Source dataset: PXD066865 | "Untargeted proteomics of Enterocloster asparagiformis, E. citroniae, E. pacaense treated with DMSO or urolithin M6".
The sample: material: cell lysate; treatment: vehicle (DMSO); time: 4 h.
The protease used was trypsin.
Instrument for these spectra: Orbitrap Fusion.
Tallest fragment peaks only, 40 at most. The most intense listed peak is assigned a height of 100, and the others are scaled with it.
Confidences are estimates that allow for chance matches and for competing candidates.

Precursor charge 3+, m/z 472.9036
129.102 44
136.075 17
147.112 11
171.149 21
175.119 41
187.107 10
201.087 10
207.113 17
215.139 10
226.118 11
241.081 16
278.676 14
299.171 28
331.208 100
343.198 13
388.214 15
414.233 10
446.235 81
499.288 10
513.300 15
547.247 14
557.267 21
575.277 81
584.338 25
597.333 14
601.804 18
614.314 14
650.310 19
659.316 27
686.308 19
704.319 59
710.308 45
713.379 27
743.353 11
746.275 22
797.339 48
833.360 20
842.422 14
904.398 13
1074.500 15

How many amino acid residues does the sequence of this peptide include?
13 residues in total.

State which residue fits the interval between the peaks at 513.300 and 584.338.
Subtraction gives 71.038, which matches the residue mass of alanine (A) (71.037).

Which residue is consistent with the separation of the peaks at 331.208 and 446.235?
The gap is 115.027, which matches aspartate (D), residue mass 115.027.

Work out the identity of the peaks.
y1 = 175.119, y3 = 331.208, y4 = 446.235, y5 = 575.277, y6 = 704.319, y7 = 833.360, y8 = 904.398, y10 = 1074.500, y11++ = 601.804, y12++ = 659.316, b3 = 343.198, b5 = 513.300, b6 = 584.338, b7 = 713.379, b8 = 842.422, y5-H2O = 557.267, y6-H2O = 686.308, y12-H2O++ = 650.310, a2 = 187.107, internal AE = 201.087, internal DKGL = 414.233

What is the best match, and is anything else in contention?
VDKGLAEEEDGVR (0.99)

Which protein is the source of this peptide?
Fructose-bisphosphate aldolase class 1 (fda, A0AA41K4F5, Enterocloster citroniae), residues 103 to 115; number of other genes with the same peptide: 1.

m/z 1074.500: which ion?
At m/z 1074.500: y10, corresponding to the last 10 residues (GLAEEEDGVR), charge 1+.

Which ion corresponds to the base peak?
Identity of m/z 331.208: y3 - the last 3 residues (GVR), charge 1+.